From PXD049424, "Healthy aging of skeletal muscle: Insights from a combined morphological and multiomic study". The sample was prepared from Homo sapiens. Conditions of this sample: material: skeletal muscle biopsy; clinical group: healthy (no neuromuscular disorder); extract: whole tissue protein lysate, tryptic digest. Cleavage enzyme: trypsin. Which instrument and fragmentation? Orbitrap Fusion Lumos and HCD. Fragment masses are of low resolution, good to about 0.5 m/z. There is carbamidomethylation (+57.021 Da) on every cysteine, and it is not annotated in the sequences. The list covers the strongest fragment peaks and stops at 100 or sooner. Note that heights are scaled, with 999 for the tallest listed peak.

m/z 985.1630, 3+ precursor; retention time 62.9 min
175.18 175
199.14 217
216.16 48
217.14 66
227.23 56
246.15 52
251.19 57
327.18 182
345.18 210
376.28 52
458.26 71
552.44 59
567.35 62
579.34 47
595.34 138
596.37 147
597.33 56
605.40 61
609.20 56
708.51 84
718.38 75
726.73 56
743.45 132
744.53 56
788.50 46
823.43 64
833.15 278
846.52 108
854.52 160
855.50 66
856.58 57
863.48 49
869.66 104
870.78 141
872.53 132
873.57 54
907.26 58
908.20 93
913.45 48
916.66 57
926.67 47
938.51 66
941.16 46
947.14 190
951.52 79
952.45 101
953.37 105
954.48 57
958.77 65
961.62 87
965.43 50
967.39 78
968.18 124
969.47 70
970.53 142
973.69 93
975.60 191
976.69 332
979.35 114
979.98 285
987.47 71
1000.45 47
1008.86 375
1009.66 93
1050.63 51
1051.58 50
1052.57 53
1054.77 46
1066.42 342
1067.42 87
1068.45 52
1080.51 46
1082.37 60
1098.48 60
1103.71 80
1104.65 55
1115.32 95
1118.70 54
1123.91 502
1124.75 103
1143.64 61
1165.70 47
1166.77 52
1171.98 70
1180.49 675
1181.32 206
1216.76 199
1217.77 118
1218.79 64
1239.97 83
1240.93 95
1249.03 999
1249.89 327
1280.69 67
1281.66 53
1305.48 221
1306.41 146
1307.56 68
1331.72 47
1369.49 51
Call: DTQIHLDDALRSQEDLKEQLAMVER
Confidence: 50%
Other contenders: DTQLHLDDALRSQEDLKEQLAMVER (50%)
Leucine and isoleucine cannot be told apart here.
Neutral mass: 2952.467 Da
Labelled peaks (best match): y1+ 175.18 | b2-H2O+ 199.14 | b2+ 217.14 | b3-H2O+ 327.18 | b3+ 345.18 | b4+ 458.26 | y9++ 552.44 | a5+ 567.35 | b5+ 595.34 | y5+ 605.40 | b6+ 708.51 | y6+ 718.38 | b7+ 823.43 | y21+++ 833.15 | y7+ 846.52 | b15++ 869.66 | y22+++ 870.78 | y15++ 916.66 | b8+ 938.51 | y24+++ 947.14 | y8+ 975.60 | p-H2O+++ 979.35 | y17++ 1008.86 | b18++ 1054.77 | y18++ 1066.42 | y9+ 1103.71 | b19++ 1118.70 | y19++ 1123.91 | y20++ 1180.49 | y10+ 1216.76 | y10+ isotope 1217.77 | y21++ 1249.03 | y22++ 1305.48 | y11+ 1331.72 | y23++ 1369.49